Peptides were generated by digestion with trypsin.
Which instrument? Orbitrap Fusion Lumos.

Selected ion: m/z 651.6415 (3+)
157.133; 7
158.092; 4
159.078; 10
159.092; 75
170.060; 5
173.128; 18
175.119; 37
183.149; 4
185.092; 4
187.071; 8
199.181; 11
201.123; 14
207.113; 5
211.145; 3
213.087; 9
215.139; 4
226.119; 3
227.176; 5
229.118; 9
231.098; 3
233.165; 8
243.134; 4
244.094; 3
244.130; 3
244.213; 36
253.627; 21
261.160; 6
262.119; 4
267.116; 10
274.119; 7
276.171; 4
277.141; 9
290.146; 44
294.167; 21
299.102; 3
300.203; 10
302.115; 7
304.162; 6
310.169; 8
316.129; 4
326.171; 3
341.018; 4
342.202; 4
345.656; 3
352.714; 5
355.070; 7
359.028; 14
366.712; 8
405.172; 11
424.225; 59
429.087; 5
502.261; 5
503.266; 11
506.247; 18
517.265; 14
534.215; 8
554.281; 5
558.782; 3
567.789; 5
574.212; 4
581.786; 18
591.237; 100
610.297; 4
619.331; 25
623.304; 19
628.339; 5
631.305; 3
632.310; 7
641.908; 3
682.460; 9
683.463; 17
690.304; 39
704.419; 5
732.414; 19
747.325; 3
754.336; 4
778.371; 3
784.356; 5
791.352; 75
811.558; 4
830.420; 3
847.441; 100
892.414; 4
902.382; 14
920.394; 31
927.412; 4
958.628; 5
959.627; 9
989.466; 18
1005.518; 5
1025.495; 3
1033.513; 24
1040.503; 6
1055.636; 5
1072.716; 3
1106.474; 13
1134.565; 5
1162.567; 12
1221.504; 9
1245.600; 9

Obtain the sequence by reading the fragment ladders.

Converting the precursor at m/z 651.6415 (3+) to neutral mass gives 1951.903 Da.

y fragments, read from the C-terminus, starting with one water and one proton (19.018):
y1 175.119: +156.101 = R
y2 290.146: +115.027 = D
y3 405.172: +115.026 = D
y4 534.215: +129.043 = E
y5 591.237: +57.022 = G
y6 690.304: +99.067 = V
y7 791.352: +101.048 = T
y8 920.394: +129.042 = E
y9 1106.474: +186.080 = W
y10 1221.504: +115.030 = D
Between the last y ion and the whole peptide (MH+): 731.41 = an open gap

b ladder as read from the N-terminus, with a proton (1.007) as the base:
b2 294.167: +293.160 = possibly H + R (order not shown)
b4 506.247: +212.080 = possibly D + P (order not shown)
b5 619.331: +113.084 = L/I
b6 732.414: +113.083 = L/I
b7 847.441: +115.027 = D
b8 1033.513: +186.072 = W
b9 1162.567: +129.054 = E

These steps get as far as [gap 293.160][gap 212.080]LLDWETVGEDDR, leaving the gaps open. I and L are not distinguished.

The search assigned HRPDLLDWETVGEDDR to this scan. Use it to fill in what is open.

The gap of 293.160 is HR, calculated 293.160.
The gap of 212.080 is PD, calculated 212.080.
Peptide mass: 1951.902 Da (calculated).

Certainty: confident
Assignments: 158.092 = y1-17, 159.078 = GE-28 internal, 159.092 = imm W, 173.128 = TV-28 internal, 175.119 = y1, 185.092 = PD-28 internal, 187.071 = GE internal, 199.181 = LL-28 internal, 201.123 = TV internal, 213.087 = PD internal, 227.176 = LL internal, 229.118 = DL internal, 231.098 = ET internal, 253.627 = b4^2, 274.119 = DW-28 internal, 277.141 = b2-17, 290.146 = y2, 294.167 = b2, 302.115 = DW internal, 310.169 = b5^2, 316.129 = WE internal, 326.171 = PDL internal, 342.202 = DLL internal, 345.656 = y6^2, 366.712 = b6^2, 405.172 = y3, 424.225 = b7^2, 506.247 = b4, 517.265 = b8^2, 534.215 = y4, 554.281 = PDLLD internal, 574.212 = y5-17, 581.786 = b9^2, 591.237 = y5, 619.331 = b5, 623.304 = b10-18^2, 632.310 = b10^2, 690.304 = y6, 704.419 = a6, 732.414 = b6, 791.352 = y7, 830.420 = b7-17, 847.441 = b7, 902.382 = y8-18, 920.394 = y8, 1033.513 = b8, 1106.474 = y9, 1134.565 = a9, 1162.567 = b9, 1221.504 = y10, 1245.600 = b10-18